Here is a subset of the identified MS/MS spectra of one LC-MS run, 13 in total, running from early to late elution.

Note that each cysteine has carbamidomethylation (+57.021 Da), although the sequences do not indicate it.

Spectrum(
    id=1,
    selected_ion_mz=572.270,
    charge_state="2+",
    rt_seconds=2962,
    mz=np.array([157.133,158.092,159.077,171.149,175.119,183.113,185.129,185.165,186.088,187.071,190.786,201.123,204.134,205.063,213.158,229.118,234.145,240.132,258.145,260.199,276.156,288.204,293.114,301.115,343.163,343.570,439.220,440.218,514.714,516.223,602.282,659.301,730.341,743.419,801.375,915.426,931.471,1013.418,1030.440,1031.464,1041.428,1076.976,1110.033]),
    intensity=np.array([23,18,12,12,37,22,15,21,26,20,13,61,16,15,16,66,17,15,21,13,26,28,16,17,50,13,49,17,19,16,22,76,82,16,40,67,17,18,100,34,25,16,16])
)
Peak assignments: y2+ 276.156, y3+ 439.220, y4+ 602.282, y5+ 659.301, y6+ 730.341, y7+ 801.375, y8+ 915.426, y9+ 1030.440, b2+ 229.118, b3+ 343.163, y2-H2O+ 258.145, y9-NH3+ 1013.418, a2+ 201.123, int NA-CO 158.092, int NA 186.088, int YE 293.114, int DNA 301.115
Best candidate: IDNAAGYYEK
Probability: 0.99
Close rivals: none
Source protein: Uncharacterized protein (aq_378, O66700)

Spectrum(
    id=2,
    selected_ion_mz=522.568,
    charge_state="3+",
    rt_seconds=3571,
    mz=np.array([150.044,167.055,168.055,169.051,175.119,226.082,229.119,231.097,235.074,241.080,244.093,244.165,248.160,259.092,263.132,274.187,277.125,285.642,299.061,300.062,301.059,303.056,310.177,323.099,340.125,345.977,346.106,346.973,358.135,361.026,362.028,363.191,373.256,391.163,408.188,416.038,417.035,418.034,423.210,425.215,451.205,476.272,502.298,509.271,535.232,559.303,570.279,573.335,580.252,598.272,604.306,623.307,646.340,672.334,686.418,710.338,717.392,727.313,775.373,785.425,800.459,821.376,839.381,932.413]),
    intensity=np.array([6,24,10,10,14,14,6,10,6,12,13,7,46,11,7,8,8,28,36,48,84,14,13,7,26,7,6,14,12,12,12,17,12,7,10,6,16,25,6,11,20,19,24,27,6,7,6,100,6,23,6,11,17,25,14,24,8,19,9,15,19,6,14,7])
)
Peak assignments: y2+ 248.160, y3+ 363.191, y4+ 476.272, y5+ 623.307, y6+ 710.338, y7+ 839.381, b5+ 451.205, b6+ 598.272, b7+ 727.313, y6-CH4SO+ 646.340, y7-H2O+ 821.376, a5+ 423.210, a6+ 570.279
Best candidate: GQHGAFEESM(+15.99)IDTK
Probability: 0.99
Close rivals: none
Source protein: Hydrogenase large subunit (mbhL1, O66895)

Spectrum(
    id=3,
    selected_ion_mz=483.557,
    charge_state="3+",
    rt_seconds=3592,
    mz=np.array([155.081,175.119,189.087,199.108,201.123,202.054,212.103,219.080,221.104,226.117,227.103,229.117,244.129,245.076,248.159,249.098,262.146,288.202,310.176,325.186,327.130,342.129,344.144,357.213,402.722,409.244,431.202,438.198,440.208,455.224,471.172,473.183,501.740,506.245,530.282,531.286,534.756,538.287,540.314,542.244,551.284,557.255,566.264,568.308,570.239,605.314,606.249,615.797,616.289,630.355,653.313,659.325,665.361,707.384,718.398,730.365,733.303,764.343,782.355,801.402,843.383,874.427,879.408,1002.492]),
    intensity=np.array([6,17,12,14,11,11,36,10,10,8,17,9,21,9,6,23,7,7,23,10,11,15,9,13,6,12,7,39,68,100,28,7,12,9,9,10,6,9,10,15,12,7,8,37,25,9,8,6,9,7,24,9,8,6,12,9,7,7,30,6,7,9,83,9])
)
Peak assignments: y1+ 175.119, y4+ 530.282, y5+ 659.325, y6+ 730.365, y7+ 801.402, y9++ 501.740, y10++ 566.264, y11++ 615.797, b2+ 219.080, y10-H2O++ 557.255, b2-CH4SO+ 155.081
Best candidate: AM(+15.99)VESNAAEHFAR
Probability: 0.90
Close rivals: none
Source protein: ATP synthase gamma chain (atpG, O67829)
Further peaks fit a co-eluting peptide: KDPNIPEDEVYK, charge 3, m/z 482.91; its peaks: b2+ 244.129, y2+ 310.176, y3+ 409.244, b4+ 455.224, y4+ 538.287, b5+ 568.308, y5+ 653.313, b6+ 665.361, y6+ 782.355, y7+ 879.408

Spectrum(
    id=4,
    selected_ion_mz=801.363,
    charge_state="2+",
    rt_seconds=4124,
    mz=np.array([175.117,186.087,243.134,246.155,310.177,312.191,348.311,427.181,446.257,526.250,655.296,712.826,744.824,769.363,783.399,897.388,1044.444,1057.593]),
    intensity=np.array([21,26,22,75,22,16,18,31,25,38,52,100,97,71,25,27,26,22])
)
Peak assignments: y2+ 310.177, y8+ 897.388, y9+ 1044.444, y13++ 744.824, y13-CH4SO++ 712.826, p-CH4SO++ 769.363
Best candidate: IPM(+15.99)SLM(+15.99)GENEGTYK
Probability: 0.90
Close rivals: none
Source protein: NADH dehydrogenase I chain G (nuoG, O66748)

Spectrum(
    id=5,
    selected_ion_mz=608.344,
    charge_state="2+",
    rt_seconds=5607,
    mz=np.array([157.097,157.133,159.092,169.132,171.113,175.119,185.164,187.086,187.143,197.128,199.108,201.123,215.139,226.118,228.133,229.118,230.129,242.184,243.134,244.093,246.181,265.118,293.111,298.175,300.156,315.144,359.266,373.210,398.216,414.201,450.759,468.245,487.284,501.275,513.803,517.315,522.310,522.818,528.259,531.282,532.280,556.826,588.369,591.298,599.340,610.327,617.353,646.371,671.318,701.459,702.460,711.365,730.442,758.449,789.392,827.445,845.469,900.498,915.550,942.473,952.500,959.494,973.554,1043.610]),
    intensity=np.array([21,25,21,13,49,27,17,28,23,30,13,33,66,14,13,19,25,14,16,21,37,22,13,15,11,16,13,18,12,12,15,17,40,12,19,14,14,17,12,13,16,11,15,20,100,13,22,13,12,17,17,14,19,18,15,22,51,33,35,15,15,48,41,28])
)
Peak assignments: y2+ 246.181, y3+ 359.266, y5+ 617.353, y6+ 730.442, y7+ 845.469, y8+ 973.554, y8++ 487.284, b2+ 243.134, b5+ 599.340, y7-H2O+ 827.445, b4-H2O+ 468.245, b6-NH3+ 711.365, b8-H2O+ 952.500, a2+ 215.139
Best candidate: EIKDIEELVK
Probability: 0.99
Close rivals: none
Source protein: Uncharacterized protein aq_1978 (aq_1978, O67787)

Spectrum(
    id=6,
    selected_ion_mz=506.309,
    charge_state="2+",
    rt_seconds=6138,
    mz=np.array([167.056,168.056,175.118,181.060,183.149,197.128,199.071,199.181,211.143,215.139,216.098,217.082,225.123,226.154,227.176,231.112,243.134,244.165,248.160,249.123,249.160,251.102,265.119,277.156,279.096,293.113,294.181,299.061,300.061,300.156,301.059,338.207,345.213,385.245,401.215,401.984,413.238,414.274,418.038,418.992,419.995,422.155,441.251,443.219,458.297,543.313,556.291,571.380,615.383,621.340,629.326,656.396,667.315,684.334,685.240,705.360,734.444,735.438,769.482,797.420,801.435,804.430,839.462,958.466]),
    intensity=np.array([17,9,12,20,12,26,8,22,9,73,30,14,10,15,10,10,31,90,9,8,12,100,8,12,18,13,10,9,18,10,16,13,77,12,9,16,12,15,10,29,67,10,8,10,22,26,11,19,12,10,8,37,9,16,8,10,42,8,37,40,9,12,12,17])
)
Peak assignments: y2+ 244.165, y4+ 414.274, y5+ 543.313, y6+ 656.396, y7+ 769.482, y7++ 385.245, b2+ 243.134, y2-H2O+ 226.154, b2-H2O+ 225.123, b3-H2O+ 338.207, a2+ 215.139, int LEG 300.156, int ILEG 413.238
Best candidate: EIILEGIPK
Probability: 0.99
Close rivals: none
Source protein: Selenocysteine-specific elongation factor (selB, O67141)
Further peaks fit a co-eluting peptide: DYYLLPTK, charge 2, m/z 506.77; its peaks: y2+ 248.160, b2+ 279.096, y3+ 345.213, y4+ 458.297, y5+ 571.380, y6+ 734.444

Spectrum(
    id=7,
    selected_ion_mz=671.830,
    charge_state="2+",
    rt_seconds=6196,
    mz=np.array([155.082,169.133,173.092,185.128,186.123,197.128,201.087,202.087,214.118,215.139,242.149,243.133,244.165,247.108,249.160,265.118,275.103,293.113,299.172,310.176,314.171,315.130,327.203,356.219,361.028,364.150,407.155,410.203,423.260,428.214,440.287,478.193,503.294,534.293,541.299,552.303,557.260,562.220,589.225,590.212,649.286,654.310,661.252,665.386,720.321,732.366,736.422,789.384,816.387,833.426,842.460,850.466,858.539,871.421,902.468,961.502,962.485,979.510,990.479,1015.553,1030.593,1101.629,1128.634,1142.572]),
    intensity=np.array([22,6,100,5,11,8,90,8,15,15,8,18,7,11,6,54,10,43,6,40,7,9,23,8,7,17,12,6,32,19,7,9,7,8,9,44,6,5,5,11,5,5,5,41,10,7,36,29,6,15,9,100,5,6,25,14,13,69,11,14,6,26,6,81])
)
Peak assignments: y2+ 310.176, y3+ 423.260, y4+ 552.303, y5+ 665.386, y6+ 736.422, y7+ 850.466, y8+ 979.510, y9+ 1142.572, b2+ 201.087, b3+ 364.150, y4-H2O+ 534.293, y8-H2O+ 961.502, y8-NH3+ 962.485, b5-H2O+ 589.225, b5-NH3+ 590.212, b6-NH3+ 661.252, a2+ 173.092, int AL 185.128, int LE-CO 215.139, int LE 243.133, int EY-CO 265.118, int EY-H2O 275.103, int EY 293.113, int NAL 299.172, int ALE 314.171, int ENA 315.130, int LEL 356.219, int YEN 407.155, int ENAL 428.214, int YENA 478.193
Best candidate: AEYENALELYK
Probability: 0.99
Close rivals: none
Source protein: Ancillary SecYEG translocon subunit/Cell division coordinator CpoB TPR domain-containing protein (aq_1247, O67290)
Further peaks fit a co-eluting peptide: NVLIIGGGDGGTLR, charge 2, m/z 671.38; its peaks: b2+ 214.118, b3+ 327.203, b4+ 440.287, y5+ 503.294, y8+ 732.366, y9+ 789.384, y10+ 902.468, y11+ 1015.553, y12+ 1128.634

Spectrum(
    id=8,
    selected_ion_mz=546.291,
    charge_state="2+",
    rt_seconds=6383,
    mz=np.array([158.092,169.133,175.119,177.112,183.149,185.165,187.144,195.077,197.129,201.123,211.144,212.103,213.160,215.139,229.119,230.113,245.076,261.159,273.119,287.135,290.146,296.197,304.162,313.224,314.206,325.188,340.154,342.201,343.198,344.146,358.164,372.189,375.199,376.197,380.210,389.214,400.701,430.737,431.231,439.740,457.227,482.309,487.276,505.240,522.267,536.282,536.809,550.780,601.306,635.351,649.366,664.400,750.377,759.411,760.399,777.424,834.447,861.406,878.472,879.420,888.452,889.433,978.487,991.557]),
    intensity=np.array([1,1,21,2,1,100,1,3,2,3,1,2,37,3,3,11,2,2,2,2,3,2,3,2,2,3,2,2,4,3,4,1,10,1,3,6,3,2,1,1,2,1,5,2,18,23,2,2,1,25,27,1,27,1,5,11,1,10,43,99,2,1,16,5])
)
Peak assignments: y1+ 175.119, y2+ 304.162, y3+ 375.199, y4+ 522.267, y5+ 635.351, y6+ 750.377, y7+ 879.420, y8+ 978.487, b2+ 213.160, b3+ 342.201, b4+ 457.227, y1-NH3+ 158.092, y2-NH3+ 287.135, y4-NH3+ 505.240, y7-H2O+ 861.406, a2+ 185.165, a3+ 314.206, int VE-CO 201.123, int VE 229.119, int ED 245.076, int LF 261.159, int VED 344.146
Best candidate: LVEDLFAER
Probability: 0.99
Close rivals: none
Source protein: Sulfide-quinone reductase (sqr, O67931)
Further peaks fit a co-eluting peptide: VLTQLFVDR, charge 2, m/z 545.82; its peaks: y2+ 290.146, y3+ 389.214, y4+ 536.282, y5+ 649.366, y6+ 777.424, y7+ 878.472, y8+ 991.557

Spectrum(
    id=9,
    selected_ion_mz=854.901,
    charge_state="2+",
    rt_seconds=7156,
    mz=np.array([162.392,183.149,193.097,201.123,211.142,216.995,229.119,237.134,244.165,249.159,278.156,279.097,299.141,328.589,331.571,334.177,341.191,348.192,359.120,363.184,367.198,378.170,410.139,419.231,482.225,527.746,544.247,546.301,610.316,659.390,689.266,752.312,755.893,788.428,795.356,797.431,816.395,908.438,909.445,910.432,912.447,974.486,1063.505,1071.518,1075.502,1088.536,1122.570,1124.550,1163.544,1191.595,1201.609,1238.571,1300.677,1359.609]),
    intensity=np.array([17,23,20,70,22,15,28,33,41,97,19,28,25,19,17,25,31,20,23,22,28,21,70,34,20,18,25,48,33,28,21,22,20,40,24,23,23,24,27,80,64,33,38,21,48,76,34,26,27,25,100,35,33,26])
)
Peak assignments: y3+ 363.184, y7+ 795.356, y8+ 908.438, y10+ 1122.570, b2+ 229.119, a2+ 201.123, y8+ M+1 909.445
Best candidate: DIDDQTLIM(+15.99)ADVSEK
Probability: 0.90
Close rivals: none
Source protein: Periplasmic serine protease (aq_814, O66996)

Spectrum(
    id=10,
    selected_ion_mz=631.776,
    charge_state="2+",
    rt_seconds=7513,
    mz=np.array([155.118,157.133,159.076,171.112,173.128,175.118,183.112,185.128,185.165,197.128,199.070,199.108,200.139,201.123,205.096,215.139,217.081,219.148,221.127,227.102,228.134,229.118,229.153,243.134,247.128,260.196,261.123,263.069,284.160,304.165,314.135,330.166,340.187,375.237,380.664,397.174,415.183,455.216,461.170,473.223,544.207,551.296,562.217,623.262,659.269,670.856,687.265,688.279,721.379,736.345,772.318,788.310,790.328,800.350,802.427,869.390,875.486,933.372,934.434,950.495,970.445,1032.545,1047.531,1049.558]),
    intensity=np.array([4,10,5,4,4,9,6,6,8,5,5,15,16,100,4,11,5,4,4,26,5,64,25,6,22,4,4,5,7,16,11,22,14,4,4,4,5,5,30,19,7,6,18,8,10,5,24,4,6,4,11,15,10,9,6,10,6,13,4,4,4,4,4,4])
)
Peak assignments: y2+ 247.128, y4+ 473.223, b2+ 229.118, b3+ 330.166, b7+ 790.328, y4-H2O+ 455.216, y8-CH4SO+ 869.390, b7-H2O+ 772.318, a2+ 201.123, p-NH3++ 623.262, int PTD 314.135, int PEL 340.187, int TPTD 415.183, int PTDM(+15.99) 461.170, int PTDM(+15.99)PE 687.265
Best candidate: DITPTDM(+15.99)PELD
Probability: 0.90
Close rivals: none
Source protein: Chaperonin GroEL (groEL, O67943)

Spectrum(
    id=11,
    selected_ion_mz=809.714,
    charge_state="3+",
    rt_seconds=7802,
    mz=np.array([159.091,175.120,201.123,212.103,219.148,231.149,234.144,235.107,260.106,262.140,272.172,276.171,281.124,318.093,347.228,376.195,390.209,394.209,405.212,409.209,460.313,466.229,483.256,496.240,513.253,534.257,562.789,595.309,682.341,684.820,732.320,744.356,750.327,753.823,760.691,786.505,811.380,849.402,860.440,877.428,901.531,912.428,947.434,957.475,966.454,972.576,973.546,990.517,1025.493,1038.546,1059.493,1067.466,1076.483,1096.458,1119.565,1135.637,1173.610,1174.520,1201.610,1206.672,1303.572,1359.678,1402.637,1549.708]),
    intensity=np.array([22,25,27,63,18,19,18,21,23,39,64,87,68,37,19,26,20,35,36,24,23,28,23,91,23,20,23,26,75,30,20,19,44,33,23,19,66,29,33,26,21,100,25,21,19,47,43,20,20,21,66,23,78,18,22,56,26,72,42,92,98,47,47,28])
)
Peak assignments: y2+ 262.140, y3+ 409.209, y4+ 496.240, y5+ 595.309, y6+ 682.341, y7+ 811.380, y8+ 912.428, y9+ 1059.493, y10+ 1174.520, y11+ 1303.572, y12+ 1402.637, y13+ 1549.708, y16++ 947.434, y18++ 1076.483, y19+++ 760.691, b2+ 276.171, b3+ 405.212, b4+ 534.257, b6+ 750.327, b8+ 1025.493, b8++ 513.253, b9++ 562.789, b11++ 684.820, b16++ 966.454, y18-H2O++ 1067.466, b6-H2O+ 732.320, int SF 235.107
Best candidate: FKEETDKFVEDFTESVSFDK
Probability: 0.99
Close rivals: none
Source protein: Argininosuccinate lyase (argH, O67383)

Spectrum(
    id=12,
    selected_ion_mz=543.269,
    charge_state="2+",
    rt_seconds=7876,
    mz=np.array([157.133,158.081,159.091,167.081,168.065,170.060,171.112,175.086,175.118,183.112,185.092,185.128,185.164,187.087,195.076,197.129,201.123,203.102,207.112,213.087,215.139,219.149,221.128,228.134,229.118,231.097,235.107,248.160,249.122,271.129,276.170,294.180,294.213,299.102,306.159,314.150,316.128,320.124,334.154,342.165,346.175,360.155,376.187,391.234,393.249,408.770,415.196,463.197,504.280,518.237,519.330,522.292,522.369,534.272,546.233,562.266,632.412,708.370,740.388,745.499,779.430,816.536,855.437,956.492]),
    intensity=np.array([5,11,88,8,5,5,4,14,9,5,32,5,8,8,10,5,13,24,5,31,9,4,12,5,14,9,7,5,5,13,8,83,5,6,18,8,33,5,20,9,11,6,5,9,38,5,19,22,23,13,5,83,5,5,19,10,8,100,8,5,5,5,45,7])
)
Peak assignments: y2+ 294.180, y3+ 393.249, y4+ 522.292, y5+ 708.370, y6+ 855.437, y7+ 956.492, b2+ 231.097, y2-H2O+ 276.170, y4-H2O+ 504.280, y5-NH3++ 346.175, b2-H2O+ 213.087, b3-H2O+ 360.155, b4-H2O+ 546.233, a2+ 203.102, int EV-CO 201.123, int TF-CO 221.128, int EV 229.118, int TF 249.122, int FW-CO 306.159, int WE 316.128, int FW 334.154, int EVF 376.187, int WEV 415.196, int FWE 463.197, int FWEV 562.266, immonium W 159.091
Best candidate: ETFWEVFK
Probability: 0.99
Close rivals: none
Source protein: Hydrogenase small subunit (mbhS1, O66894)

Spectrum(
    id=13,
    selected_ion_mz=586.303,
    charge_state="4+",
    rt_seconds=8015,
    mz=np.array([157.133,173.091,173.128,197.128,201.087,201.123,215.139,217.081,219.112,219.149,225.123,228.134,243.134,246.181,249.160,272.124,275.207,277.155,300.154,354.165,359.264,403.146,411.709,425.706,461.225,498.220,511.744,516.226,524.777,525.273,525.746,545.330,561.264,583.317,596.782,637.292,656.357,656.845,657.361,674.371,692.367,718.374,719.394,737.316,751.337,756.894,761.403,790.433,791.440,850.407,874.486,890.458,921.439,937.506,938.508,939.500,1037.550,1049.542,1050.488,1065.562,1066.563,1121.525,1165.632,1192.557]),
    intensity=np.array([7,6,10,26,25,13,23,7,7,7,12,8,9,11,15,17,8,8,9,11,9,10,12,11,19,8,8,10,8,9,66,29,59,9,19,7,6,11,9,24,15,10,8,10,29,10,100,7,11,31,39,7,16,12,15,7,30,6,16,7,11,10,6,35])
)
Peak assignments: y2+ 246.181, y3+ 359.264, y5+ 545.330, y6+ 674.371, y7+ 761.403, y8+ 874.486, y9+ 1037.550, b3+ 300.154, b4++ 219.112, b6+ 637.292, b7+ 751.337, b8+ 850.407, b8++ 425.706, b9+ 921.439, b9++ 461.225, b10+ 1050.488, b10++ 525.746, b11+ 1121.525, b11++ 561.264, b12+ 1192.557, b12++ 596.782, y6-H2O+ 656.357, a2+ 157.133, int AE-CO 173.091, int LS-CO 173.128, int AE 201.087, int LS 201.123, int EI-CO 215.139, int SE 217.081, int EI-H2O 225.123, int EI 243.134, int IY-CO 249.160, int AEA 272.124, int IY 277.155, int SEGE 403.146
Best candidate: IADHAENVAEAAIYLSEGEIVK
Probability: 0.99
Close rivals: none
Source protein: Phosphate-specific transport system accessory protein PhoU homolog (phoU, O67053)

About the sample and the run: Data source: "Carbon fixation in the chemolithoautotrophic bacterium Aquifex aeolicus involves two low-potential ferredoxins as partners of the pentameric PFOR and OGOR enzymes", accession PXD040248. Derived from Aquifex aeolicus. Cells lysed, total soluble and membrane proteins solubilised in 5% SDS, trypsin digested on S-Trap micro columns; nano-LC C18 (EASY-spray) on Q Exactive Plus, top-10 data-dependent acquisition, Proteome Discoverer/Sequest search. Sample details: strain: VF5; material: cells; medium: SME mineral medium with thiosulfate under H2/CO2; time: late exponential phase; extract: total protein extract (5% SDS), S-Trap digestion. Protease for the digest: trypsin. Ion dissociation was performed by HCD.